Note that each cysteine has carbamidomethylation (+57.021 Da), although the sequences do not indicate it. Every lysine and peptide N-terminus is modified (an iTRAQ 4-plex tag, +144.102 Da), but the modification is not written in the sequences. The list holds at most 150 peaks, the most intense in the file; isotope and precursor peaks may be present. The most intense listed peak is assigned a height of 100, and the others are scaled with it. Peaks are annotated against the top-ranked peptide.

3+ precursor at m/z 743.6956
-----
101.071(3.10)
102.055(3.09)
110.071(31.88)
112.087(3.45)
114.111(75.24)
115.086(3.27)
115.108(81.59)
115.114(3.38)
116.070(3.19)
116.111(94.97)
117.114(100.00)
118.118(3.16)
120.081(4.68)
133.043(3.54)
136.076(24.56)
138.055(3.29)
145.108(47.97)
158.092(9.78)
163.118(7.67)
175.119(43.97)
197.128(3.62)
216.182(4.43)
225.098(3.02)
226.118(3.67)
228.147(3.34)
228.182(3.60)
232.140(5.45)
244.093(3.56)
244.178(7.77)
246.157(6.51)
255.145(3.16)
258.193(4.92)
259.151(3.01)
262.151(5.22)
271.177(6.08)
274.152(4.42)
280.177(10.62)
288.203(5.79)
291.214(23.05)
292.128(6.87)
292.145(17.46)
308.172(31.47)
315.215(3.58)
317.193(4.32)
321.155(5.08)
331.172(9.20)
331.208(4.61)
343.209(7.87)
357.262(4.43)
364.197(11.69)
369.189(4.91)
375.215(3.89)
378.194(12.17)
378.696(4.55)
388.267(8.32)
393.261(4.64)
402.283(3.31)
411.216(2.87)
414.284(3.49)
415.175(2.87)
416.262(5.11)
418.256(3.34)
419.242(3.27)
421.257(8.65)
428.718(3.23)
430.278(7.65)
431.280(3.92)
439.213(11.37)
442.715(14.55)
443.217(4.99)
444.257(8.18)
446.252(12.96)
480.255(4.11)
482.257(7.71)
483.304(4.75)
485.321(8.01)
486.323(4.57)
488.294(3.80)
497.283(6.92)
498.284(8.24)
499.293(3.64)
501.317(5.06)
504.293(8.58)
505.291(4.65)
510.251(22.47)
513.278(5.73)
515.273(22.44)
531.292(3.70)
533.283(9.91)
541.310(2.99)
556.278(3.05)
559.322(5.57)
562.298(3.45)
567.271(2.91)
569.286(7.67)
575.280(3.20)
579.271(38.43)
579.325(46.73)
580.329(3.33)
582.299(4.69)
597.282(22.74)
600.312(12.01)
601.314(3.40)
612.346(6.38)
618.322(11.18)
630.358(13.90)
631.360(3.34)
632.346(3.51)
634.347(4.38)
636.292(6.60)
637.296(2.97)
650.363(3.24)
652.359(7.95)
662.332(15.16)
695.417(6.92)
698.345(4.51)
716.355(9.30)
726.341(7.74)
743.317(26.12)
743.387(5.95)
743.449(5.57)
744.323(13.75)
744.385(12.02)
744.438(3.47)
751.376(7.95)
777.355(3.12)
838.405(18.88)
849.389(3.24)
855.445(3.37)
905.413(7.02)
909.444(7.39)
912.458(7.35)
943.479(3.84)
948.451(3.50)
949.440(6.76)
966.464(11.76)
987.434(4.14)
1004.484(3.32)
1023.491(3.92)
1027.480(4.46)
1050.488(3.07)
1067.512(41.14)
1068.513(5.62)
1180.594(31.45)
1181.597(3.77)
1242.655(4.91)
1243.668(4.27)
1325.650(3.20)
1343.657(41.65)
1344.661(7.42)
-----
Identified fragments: [(117.114, "reporter ion"), (116.111, "reporter ion"), (115.108, "reporter ion"), (114.111, "reporter ion"), (145.108, "whole tag"), (175.119, "y1"), (110.071, "H immonium"), (662.332, "y5"), (442.715, "b7²⁺"), (378.194, "b6²⁺"), (600.312, "b5-H2O"), (618.322, "b5"), (158.092, "y1-NH3"), (331.172, "b2"), (444.257, "b3"), (905.413, "y7"), (271.177, "y2-NH3"), (288.203, "y2"), (513.278, "b4-H2O"), (416.262, "a3"), (443.217, "b7²⁺+i"), (369.189, "b6-H2O²⁺"), (378.696, "b6²⁺+i"), (531.292, "b4"), (112.087, "R-NH3 immonium"), (601.314, "b5-H2O+i"), (115.114, "reporter ion"), (1004.484, "y8"), (419.242, "y3"), (118.118, "reporter ion+i"), (777.355, "y6"), (101.071, "Q immonium"), (102.055, "E immonium"), (556.278, "b9²⁺")]
Candidate: GEISSHELNNVQDNEMLR
Assignment confidence: almost certain, 98%
Molecular formula: C88[13C]3H149N28[15N]O34S | Calculated monoisotopic mass: 2228.0613 Da | Explained intensity: 40% | Bonds covered: 14 of 17 | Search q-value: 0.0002 | Observed mass: 2228.065 Da

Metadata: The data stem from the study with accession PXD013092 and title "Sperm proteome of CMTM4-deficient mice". Sample source (organism): Mus musculus. Sample details: material: sperm; itraq mix: Cmtm4 knockout and wild type. Enzyme: trypsin. The data come from Q Exactive.